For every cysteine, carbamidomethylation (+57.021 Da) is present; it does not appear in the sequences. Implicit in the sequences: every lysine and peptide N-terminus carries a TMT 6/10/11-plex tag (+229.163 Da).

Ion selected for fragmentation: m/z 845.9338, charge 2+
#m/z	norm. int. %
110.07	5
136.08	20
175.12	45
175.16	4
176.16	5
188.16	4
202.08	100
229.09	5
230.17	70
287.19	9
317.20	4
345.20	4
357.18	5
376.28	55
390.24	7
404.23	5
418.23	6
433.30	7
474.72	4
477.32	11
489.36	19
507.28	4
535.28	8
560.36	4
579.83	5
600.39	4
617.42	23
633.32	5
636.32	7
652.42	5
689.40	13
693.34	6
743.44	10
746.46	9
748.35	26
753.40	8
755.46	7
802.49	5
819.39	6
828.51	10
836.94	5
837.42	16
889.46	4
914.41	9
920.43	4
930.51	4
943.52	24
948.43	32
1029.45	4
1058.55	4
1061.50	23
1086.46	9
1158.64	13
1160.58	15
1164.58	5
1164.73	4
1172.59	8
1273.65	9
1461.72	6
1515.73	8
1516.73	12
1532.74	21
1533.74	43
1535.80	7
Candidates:
* GMTNDAEIVLQDR - 99%
PTMs: only the fixed ones
Error: -1.7 ppm
Matched intensity: 39%
Backbone bonds with an ion: 11 of 12
From protein: Efflux RND transporter permease subunit (EU348_18560, A0A411DRR7)
Cleavage: one end was not made by the enzyme
Order taken from the database: Q11-D12
Explained peaks: y1+ (175.12), y6+ (743.44), y8+ (943.52), y9+ (1058.55), y10+ (1172.59), b1+ (287.19), b2+ (418.23), b4+ (633.32), b5+ (748.35), b6+ (819.39), b7+ (948.43), b8+ (1061.50), b9+ (1160.58), b10+ (1273.65), a2+ (390.24), a7+ (920.43), parent-H2O++ (836.94), parent-NH3++ (837.42), LQD internal (357.18), intact tag (230.17)

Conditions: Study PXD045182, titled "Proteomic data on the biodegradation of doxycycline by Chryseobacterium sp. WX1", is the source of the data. The sample was sourced from Chryseobacterium sp. P567. The sample: strain: WX1; material: cells; time: 24 h; medium: doxycycline degradation medium. Proteins were cut into peptides with trypsin. The mass spectrometer used was Orbitrap Exploris 480, with HCD as the fragmentation method.